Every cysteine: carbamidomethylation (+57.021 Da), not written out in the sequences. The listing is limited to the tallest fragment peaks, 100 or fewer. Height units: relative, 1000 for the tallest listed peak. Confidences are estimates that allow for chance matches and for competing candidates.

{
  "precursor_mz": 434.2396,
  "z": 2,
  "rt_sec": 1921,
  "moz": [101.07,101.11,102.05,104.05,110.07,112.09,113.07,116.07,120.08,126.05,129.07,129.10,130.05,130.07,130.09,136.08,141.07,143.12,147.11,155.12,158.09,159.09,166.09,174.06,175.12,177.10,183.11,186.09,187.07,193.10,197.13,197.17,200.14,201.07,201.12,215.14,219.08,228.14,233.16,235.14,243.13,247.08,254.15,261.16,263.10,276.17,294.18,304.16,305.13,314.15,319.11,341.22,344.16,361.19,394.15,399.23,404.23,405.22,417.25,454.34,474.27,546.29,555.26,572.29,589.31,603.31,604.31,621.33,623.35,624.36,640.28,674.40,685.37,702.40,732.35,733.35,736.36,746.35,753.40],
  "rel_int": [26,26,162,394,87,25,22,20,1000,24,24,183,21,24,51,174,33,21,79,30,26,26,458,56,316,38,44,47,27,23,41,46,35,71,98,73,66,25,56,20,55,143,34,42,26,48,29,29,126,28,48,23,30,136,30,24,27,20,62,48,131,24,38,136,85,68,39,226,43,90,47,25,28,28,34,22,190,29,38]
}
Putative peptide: KFQANIF (moderate, 80%)
Neutral mass: 866.465 Da
Explained peaks:
120.08  imm F
166.09  y1
572.29  b5-NH3
589.31  b5
276.17  b2
261.16  y2-H2O
702.40  b6
685.37  b6-NH3
314.15  internal-QAN
404.23  b3
101.07  imm Q
101.11  a1
674.40  a6

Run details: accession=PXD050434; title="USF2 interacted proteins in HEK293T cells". The origin of the sample is Homo sapiens. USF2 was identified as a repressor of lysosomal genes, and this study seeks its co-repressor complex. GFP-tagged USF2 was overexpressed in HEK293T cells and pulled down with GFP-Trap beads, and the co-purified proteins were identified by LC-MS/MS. The sample: strain: HEK293T; material: cells; genotype: overexpression of GFP-USF2; treatment: GFP-Trap pull-down (bait GFP-USF2); extract: GFP-Trap eluate. Proteolytic enzyme: trypsin. Spectra from Orbitrap Exploris 240, fragmentation method HCD.